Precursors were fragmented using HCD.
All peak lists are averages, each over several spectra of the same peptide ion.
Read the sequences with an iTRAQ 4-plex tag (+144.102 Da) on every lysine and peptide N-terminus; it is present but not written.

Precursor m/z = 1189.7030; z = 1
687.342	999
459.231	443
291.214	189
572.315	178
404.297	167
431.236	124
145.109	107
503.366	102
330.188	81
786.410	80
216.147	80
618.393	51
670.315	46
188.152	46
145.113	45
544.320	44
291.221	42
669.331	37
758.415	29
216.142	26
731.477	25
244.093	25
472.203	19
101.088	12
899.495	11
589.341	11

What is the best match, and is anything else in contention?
{"ANELDVLK": "almost certain"}

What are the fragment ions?
291.214 -> y1 | 404.297 -> y2 | 503.366 -> y3 | 618.393 -> y4 | 731.477 -> y5 | 216.147 -> b1 | 330.188 -> b2 | 459.231 -> b3 | 572.315 -> b4 | 687.342 -> b5 | 786.410 -> b6 | 899.495 -> b7 | 669.331 -> b5-H2O | 670.315 -> b5-NH3 | 188.152 -> a1 | 431.236 -> a3 | 544.320 -> a4 | 758.415 -> a6 | 244.093 -> internal NE | 472.203 -> internal NELD | 145.109 -> whole tag

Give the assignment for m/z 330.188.
Ion b2 is the peak at m/z 330.188: the first 2 residues (AN), charge 1+.

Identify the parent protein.
Merozoite surface protein 1 (MSP1, Q8I0U8), residues 226 to 233.

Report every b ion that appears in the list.
b1, b2, b3, b4, b5, b6 and b7.